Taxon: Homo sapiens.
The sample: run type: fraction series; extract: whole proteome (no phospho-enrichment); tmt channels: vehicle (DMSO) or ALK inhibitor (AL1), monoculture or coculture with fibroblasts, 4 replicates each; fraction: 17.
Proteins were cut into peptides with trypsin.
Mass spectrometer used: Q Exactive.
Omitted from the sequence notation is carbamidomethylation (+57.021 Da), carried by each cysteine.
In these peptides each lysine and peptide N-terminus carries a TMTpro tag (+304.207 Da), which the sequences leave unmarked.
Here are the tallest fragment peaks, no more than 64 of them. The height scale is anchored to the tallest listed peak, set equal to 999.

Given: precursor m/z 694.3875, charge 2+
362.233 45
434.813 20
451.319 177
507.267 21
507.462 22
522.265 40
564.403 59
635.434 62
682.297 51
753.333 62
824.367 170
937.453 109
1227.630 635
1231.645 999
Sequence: GCCAALK
ID confidence: very strong
Chemical formula: C46[13C]14H104N12[15N]4O16S2 | Monoisotopic mass: 1386.7609 Da | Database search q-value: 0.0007 | Precursor neutral mass: 1386.760 Da | Order not shown by the fragments: none
Peak annotations:
451.319 y1
564.403 y2
635.434 y3
362.233 b1
522.265 b2
682.297 b3
753.333 b4
824.367 b5
937.453 b6